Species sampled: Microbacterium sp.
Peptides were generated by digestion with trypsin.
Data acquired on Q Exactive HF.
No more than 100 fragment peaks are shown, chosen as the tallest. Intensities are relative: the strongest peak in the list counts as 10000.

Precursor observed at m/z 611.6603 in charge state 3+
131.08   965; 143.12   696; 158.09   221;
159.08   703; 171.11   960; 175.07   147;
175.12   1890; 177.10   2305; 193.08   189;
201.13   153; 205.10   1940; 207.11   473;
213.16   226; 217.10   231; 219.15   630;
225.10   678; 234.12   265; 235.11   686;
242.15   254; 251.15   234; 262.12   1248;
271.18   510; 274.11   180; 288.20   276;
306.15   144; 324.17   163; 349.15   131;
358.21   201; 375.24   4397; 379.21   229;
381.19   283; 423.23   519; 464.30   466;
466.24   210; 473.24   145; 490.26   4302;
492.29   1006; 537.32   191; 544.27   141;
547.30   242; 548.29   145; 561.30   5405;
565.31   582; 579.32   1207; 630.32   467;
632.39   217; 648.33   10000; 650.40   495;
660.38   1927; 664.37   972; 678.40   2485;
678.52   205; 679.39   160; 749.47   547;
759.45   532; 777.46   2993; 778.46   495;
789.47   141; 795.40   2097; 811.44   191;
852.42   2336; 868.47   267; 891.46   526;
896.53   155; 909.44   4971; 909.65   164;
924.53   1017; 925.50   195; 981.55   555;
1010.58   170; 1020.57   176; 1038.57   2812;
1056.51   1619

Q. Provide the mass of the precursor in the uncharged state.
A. Using (m/z − 1.00728) × 3, the mass is 1831.959 Da.

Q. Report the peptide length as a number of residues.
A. Residues: 18.

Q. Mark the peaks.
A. 131.08: SA-CO internal, 143.12: a2, 158.09: y1-NH3, 159.08: SA internal, 171.11: b2, 175.12: y1, 177.10: FG-CO internal, 201.13: SL internal, 205.10: FG internal, 207.11: FS-CO internal, 217.10: FS-H2O internal, 225.10: HS internal, 235.11: FS internal, 242.15: b3, 251.15: IH internal, 262.12: FGG internal, 271.18: y2-NH3, 274.11: SAD internal, 288.20: y2, 306.15: HSV-H2O internal, 324.17: HSV internal, 358.21: y3-NH3, 375.24: y3, 379.21: GAIH internal, 423.23: HSVV internal, 464.30: a5, 473.24: y4-NH3, 490.26: y4, 492.29: b5, 544.27: y5-NH3, 561.30: y5, 579.32: b6, 630.32: y6-H2O, 648.33: y6, 650.40: a7, 660.38: b7-H2O, 678.40: b7, 749.47: a8, 759.45: b8-H2O, 777.46: b8, 795.40: y7, 852.42: y8, 896.53: a9, 909.44: y9, 924.53: b9, 981.55: b10, 1010.58: a11, 1020.57: b11-H2O, 1038.57: b11, 1056.51: y10

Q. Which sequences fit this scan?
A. LGAIHSVVFGGFSADSLR 99%

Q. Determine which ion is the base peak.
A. Identity of m/z 648.33: y6 - the last 6 residues (SADSLR), charge 1+.

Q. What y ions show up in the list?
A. y1, y2, y3, y4, y5, y6, y7, y8, y9 and y10.